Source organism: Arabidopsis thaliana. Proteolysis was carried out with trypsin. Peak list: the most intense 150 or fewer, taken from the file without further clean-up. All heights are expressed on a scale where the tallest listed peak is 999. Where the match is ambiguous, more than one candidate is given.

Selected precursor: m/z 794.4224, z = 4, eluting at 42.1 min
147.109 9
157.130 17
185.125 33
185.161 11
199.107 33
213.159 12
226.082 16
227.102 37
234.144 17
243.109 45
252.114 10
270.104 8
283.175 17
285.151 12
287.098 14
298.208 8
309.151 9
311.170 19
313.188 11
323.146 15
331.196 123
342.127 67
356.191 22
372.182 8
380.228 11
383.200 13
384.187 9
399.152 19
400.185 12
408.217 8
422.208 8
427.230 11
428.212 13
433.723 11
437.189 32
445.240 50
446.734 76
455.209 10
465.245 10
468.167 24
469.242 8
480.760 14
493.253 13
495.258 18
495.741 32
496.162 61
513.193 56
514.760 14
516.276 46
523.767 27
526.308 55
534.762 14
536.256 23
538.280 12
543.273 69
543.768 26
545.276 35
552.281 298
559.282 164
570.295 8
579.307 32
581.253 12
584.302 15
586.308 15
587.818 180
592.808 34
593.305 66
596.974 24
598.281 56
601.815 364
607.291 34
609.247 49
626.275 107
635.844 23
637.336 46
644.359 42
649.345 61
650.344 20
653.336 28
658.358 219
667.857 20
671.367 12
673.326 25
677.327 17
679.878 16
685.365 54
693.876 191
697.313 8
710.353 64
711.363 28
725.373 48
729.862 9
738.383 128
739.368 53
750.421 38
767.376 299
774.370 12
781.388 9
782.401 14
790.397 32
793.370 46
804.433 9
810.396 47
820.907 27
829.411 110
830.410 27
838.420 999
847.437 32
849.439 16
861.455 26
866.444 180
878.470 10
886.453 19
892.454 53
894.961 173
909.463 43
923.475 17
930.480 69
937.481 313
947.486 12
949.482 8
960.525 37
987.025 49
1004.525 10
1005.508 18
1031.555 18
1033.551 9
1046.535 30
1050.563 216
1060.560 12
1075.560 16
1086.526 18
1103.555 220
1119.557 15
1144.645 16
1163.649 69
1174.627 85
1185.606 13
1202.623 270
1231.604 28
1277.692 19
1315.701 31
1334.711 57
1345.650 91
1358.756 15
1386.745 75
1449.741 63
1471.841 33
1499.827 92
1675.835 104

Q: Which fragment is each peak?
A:
234.144: y2 +SK
331.196: y3 +P
445.240: y4 +N
516.276: y5 +A
653.336: y6 +H
710.353: y7 +G
767.376: y8 +G
866.444: y9 +V
433.723: y9^2
937.481: y10 +A
469.242: y10^2
1050.563: y11 +L
1163.649: y12 +L
1277.692: y13 +N
1334.711: y14 +G
667.857: y14^2
1449.741: y15 +D
725.373: y15^2
1675.835: y17 +PE
838.420: y17^2
559.282: y17^3
894.961: y18^2 +L
596.974: y18^3
930.480: y19^2 +A
987.025: y20^2 +L
243.109: b2 +NQ
356.191: b3 +I
526.308: b4 +R[Methyl]
738.383: b6 +PD
892.454: b8 +GP
446.734: b8^2
495.258: b9^2 +P
1046.535: b10 +G
523.767: b10^2
1103.555: b11 +G
552.281: b11^2
1202.623: b12 +V
601.815: b12^2
1315.701: b13 +L
658.358: b13^2
1386.745: b14 +A
693.876: b14^2
1499.827: b15 +L
750.421: b15^2
949.482: b19^2
313.188: y3-18
427.230: y4-18
428.212: y4-17
781.388: y16-17^2
829.411: y17-18^2
886.453: y18-17^2
226.082: b2-17
514.760: b10-18^2
1086.526: b11-17
543.273: b11-18^2
1185.606: b12-17
592.808: b12-18^2
593.305: b12-17^2
649.345: b13-18^2
685.365: b14-17^2
1075.560: a11
1174.627: a12
1358.756: a14
1471.841: a15
199.107: internal-PE-28
213.159: internal-VL
227.102: internal-PE
287.098: internal-DGN
311.170: internal-PGGV
323.146: internal-HAN
342.127: internal-PED
383.200: internal-R[Methyl]PD
399.152: internal-PEDG
455.209: internal-LPED
513.193: internal-PEDGN
626.275: internal-PEDGNL

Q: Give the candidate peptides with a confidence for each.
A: NQIR[Methyl]PDGPPGGVLALPEDGNLLAVGGHANPSK (fairly confident, 90%)

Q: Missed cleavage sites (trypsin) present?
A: It has none.